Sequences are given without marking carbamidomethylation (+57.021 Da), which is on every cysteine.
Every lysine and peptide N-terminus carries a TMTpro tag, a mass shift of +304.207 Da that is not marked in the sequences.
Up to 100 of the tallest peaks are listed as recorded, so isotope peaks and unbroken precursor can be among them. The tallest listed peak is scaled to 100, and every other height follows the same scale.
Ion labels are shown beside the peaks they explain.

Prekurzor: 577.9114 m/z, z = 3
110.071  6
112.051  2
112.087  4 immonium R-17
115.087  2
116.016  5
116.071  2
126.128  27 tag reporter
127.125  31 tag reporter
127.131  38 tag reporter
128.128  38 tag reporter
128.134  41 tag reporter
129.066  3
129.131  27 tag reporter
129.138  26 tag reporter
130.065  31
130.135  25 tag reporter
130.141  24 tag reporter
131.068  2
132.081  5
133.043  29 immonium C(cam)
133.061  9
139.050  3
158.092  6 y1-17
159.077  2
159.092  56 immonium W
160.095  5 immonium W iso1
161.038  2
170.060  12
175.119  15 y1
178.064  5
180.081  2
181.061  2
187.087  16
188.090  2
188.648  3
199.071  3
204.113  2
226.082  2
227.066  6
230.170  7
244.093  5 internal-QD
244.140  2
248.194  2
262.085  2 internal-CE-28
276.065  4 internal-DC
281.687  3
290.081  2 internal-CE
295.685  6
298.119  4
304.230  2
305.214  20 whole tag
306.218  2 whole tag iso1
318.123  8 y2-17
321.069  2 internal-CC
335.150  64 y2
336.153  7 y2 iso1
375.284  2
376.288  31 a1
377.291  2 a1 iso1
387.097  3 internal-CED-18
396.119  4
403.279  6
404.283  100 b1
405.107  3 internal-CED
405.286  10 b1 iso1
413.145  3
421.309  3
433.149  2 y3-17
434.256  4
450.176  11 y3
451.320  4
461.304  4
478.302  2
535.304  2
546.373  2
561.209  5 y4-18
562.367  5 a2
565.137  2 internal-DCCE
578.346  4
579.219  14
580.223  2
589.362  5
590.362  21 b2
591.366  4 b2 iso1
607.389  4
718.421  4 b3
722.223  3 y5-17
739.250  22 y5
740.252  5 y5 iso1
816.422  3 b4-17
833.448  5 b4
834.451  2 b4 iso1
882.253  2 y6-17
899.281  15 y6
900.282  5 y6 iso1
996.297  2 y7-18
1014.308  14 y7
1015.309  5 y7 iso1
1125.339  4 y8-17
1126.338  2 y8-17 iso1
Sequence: VWQDCCEDCR
Probability: 0.99
Formula: C63[13C]7H107N19[15N]2O24S3; Calculated mass: 1730.7136 Da; Explained intensity: 78%; Species: Homo sapiens; Stretches of unproven order: C6-E7

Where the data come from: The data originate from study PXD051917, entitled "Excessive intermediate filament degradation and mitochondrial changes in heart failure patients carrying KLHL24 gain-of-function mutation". Sample: Homo sapiens. For digestion, trypsin was used. Fragmentation: HCD; instrument: Orbitrap Exploris 480.